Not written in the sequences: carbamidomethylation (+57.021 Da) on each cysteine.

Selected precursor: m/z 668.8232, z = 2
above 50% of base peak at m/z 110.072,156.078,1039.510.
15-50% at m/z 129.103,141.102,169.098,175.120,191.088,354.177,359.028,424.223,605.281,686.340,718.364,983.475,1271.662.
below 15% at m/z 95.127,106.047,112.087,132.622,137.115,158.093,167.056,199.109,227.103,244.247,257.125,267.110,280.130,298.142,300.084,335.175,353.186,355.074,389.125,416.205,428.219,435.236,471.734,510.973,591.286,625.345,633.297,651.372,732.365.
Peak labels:
  156.078 y1
  257.125 y2
  354.177 y3
  605.281 y6
  718.364 y7
  428.219 y8++
  471.734 y9++
  1039.510 y10
  633.297 y12++
  169.098 b2
  298.142 b3
  732.365 b7
  983.475 b10
  591.286 b12++
  280.130 b3-H2O
  141.102 a2
  199.109 PT internal
  227.103 PE internal
  435.236 PSHL internal
  110.072 H immonium
First choice: APEPSHLGGHPTH, probability 99%
Modifications: none; Mass error: -0.1 ppm; Explained intensity: 59%; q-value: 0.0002; Source protein: Galactose/methyl galactoside import ATP-binding protein MglA (mglA1, A0ABY3Z0J2); Protein's organism: Streptomyces rimosus

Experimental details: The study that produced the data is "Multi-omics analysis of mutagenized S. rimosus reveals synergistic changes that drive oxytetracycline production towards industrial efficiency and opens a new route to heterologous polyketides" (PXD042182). Taxon: Streptomyces rimosus subsp. rimosus. Recorded for this sample: material: cells. Digested with trypsin. Spectra from Q Exactive HF. Fragment peaks have been charge-reduced to 1+ wherever their charge could be determined.